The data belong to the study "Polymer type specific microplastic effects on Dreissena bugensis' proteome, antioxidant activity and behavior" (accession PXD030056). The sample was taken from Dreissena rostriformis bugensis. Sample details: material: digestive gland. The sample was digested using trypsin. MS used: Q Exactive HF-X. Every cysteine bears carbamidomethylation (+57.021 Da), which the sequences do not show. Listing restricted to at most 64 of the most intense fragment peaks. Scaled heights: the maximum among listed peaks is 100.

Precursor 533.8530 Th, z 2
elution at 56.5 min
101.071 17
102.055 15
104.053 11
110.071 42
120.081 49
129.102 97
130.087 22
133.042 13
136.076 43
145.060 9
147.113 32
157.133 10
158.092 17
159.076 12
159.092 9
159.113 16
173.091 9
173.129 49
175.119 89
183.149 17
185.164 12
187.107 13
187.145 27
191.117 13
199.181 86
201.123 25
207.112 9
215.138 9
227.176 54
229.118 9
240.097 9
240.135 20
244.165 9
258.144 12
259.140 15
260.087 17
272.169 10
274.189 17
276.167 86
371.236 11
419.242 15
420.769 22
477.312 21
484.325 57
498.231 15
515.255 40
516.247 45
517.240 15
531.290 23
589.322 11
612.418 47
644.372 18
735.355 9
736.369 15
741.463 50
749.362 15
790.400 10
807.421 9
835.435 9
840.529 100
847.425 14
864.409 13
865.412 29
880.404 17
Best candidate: IIVEKPVLR
Confidence in the match: almost certain
Molecular formula: C50H91N13O12; Calculated monoisotopic mass: 1065.6910 Da; Mass error: +0.4 ppm; Intensity explained: 34%; Cleavages seen: 6 of 8; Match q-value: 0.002; Protein: Uncharacterized protein (DPMN_007256, A0A9D4MY60); Observed mass: 1065.691 Da; Order not shown by the fragments: P6-L8
Fragment ions:
101.071 17 [unassigned]
102.055 15 [immonium E]
104.053 11 [unassigned]
110.071 42 [unassigned]
120.081 49 [unassigned]
129.102 97 [unassigned]
130.087 22 [unassigned]
133.042 13 [unassigned]
136.076 43 [unassigned]
145.060 9 [unassigned]
147.113 32 [unassigned]
157.133 10 [unassigned]
158.092 17 [y1-NH3]
159.076 12 [unassigned]
159.092 9 [unassigned]
159.113 16 [unassigned]
173.091 9 [unassigned]
173.129 49 [unassigned]
175.119 89 [y1]
183.149 17 [unassigned]
185.164 12 [unassigned]
187.107 13 [unassigned]
187.145 27 [unassigned]
191.117 13 [unassigned]
199.181 86 [a2]
201.123 25 [unassigned]
207.112 9 [unassigned]
215.138 9 [unassigned]
227.176 54 [b2]
229.118 9 [unassigned]
240.097 9 [unassigned]
240.135 20 [unassigned]
244.165 9 [unassigned]
258.144 12 [unassigned]
259.140 15 [unassigned]
260.087 17 [unassigned]
272.169 10 [unassigned]
274.189 17 [unassigned]
276.167 86 [unassigned]
371.236 11 [y6²⁺]
419.242 15 [unassigned]
420.769 22 [y7²⁺]
477.312 21 [y8²⁺]
484.325 57 [y4]
498.231 15 [unassigned]
515.255 40 [unassigned]
516.247 45 [unassigned]
517.240 15 [unassigned]
531.290 23 [unassigned]
589.322 11 [unassigned]
612.418 47 [y5]
644.372 18 [unassigned]
735.355 9 [unassigned]
736.369 15 [unassigned]
741.463 50 [y6]
749.362 15 [unassigned]
790.400 10 [unassigned]
807.421 9 [unassigned]
835.435 9 [unassigned]
840.529 100 [y7]
847.425 14 [unassigned]
864.409 13 [unassigned]
865.412 29 [unassigned]
880.404 17 [unassigned]